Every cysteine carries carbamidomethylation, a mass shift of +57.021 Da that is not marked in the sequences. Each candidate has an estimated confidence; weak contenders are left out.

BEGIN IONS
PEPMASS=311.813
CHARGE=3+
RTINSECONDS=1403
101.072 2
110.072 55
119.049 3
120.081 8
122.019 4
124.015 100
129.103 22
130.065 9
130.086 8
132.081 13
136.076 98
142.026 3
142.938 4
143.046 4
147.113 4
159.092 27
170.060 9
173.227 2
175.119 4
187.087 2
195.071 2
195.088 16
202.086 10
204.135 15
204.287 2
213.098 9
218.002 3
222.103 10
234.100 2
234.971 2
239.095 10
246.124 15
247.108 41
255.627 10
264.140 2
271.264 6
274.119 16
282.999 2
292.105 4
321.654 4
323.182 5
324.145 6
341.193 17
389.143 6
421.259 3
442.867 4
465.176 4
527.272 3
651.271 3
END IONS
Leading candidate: QYDWHGK (99%)
Chemical formula: C43H56N12O12; Backbone bonds with an ion: 5 of 6; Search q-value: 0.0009; Protein match: Ig-like domain-containing protein (HMPREF9195_01375, A0AA87TGB8); Location: 777-783
Interpreted peaks: 147.113 [y1]; 204.135 [y2]; 341.193 [y3]; 527.272 [y4]; 264.140 [y4++]; 321.654 [y5++]; 129.103 [y1-H2O]; 130.086 [y1-NH3]; 323.182 [y3-H2O]; 255.627 [y4-NH3++]; 274.119 [b2-H2O]; 389.143 [b3-H2O]; 101.072 [a1]; 195.088 [HG internal]; 324.145 [WH internal]; 465.176 [YDW internal]; 110.072 [imm. H]; 136.076 [imm. Y]; 159.092 [imm. W]

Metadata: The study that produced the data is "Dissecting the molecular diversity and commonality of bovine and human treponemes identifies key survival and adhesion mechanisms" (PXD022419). Proteolysis was carried out with trypsin. Acquisition instrument: Q Exactive.